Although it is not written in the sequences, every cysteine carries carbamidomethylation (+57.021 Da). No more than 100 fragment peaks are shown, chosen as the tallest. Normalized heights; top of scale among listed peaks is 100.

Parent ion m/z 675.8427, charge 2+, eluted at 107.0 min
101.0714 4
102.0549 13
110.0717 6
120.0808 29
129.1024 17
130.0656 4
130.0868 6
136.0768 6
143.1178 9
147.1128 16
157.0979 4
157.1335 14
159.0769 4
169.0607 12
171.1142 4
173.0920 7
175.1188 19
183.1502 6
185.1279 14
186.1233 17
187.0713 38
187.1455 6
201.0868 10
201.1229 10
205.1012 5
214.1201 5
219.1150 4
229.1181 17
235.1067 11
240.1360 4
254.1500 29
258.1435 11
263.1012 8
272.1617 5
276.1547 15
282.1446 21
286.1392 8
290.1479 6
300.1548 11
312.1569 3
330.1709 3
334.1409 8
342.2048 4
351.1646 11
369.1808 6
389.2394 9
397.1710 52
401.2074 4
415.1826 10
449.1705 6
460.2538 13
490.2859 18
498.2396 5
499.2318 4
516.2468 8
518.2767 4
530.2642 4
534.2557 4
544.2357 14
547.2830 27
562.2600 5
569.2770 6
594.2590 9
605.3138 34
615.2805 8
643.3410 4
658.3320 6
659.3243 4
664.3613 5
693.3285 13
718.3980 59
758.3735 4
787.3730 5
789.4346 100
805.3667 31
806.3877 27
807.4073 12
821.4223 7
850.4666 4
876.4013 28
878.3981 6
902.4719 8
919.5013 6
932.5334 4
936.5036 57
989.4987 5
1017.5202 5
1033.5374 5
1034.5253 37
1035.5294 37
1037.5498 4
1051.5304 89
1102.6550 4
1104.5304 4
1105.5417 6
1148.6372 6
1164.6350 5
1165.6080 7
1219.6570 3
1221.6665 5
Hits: {"EGIDFALDTIEK": 0.99}
Modified residues: none
Formula: C60H95N13O22
Calculated mass: 1349.6715 Da
Explained intensity: 57%
Bond coverage: 10 of 11
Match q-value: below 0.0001
Peak annotations: 102.0549 a1; 120.0808 Imm-F; 129.1024 y1-H2O; 130.0868 y1-NH3; 143.1178 internal GI-CO; 147.1128 y1; 157.1335 internal AL-CO; 159.0769 a2; 169.0607 b2-H2O; 171.1142 internal GI; 185.1279 internal AL; 187.0713 b2; 201.1229 internal ID-CO; 219.1150 internal FA; 229.1181 internal ID; 235.1067 internal DF-CO; 258.1435 y2-H2O; 263.1012 internal DF; 272.1617 a3; 276.1547 y2; 282.1446 b3-H2O; 286.1392 internal GID; 300.1548 b3; 334.1409 internal DFA; 389.2394 y3; 397.1710 b4-H2O; 415.1826 b4; 490.2859 y4; 544.2357 b5-H2O; 605.3138 y5; 615.2805 b6-H2O; 718.3980 y6; 789.4346 y7; 936.5036 y8; 1051.5304 y9
Looks chimeric with: NVGDHAVLLDIAEESGLDR, charge 3, m/z 675.01; its peaks: 175.1188 y1; 214.1201 b2; 290.1479 y2; 460.2538 y4; 547.2830 y5; 594.2590 b6; 693.3285 b7; 805.3667 y7; 876.4013 y8; 919.5013 b9; 1034.5253 b10

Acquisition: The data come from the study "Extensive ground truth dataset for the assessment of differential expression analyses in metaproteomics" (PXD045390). Digested with trypsin. Spectra from Orbitrap Exploris 480, fragmentation method HCD.